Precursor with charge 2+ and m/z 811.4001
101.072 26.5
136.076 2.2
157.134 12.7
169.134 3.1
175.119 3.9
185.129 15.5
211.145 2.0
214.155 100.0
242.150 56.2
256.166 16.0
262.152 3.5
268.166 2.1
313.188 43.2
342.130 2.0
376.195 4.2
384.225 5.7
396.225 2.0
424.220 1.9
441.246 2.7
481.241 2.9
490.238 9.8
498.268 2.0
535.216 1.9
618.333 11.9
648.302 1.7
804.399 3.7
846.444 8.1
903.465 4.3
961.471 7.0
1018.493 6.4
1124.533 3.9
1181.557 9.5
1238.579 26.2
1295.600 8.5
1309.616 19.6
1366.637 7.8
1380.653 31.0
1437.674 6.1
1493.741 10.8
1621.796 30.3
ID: [Carbamidomethyl]-ALAAGGYDVEKNNSR [favoured, 75%] or ALAAGGYDVE[Carbamidomethyl]KNNSR [outside chance, 10%] or another sequence or form [outside chance, 15%]
Too few site-determining ions to place the modification firmly.
Ions assigned, assuming the first: a1 (101.072); Imm-Y (136.076); internal LA-CO (157.134); y1 (175.119); internal LA (185.129); a2 (214.155); b2 (242.150); internal LAA (256.166); y2 (262.152); b3 (313.188); y3 (376.195); b4 (384.225); b5 (441.246); y8^2 (481.241); y4 (490.238); b6 (498.268); y5 (618.333); y7 (846.444); y8 (961.471); y9 (1124.533); y10 (1181.557); y11 (1238.579); y12 (1309.616); y13 (1380.653); y14 (1493.741); precursor (1621.796)

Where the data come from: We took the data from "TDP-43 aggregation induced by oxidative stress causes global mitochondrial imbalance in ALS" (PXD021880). The sample comes from Mus musculus. enzyme=trypsin. Data were collected on Q Exactive HF. Charge deconvolution was applied to those fragments whose charge was readable.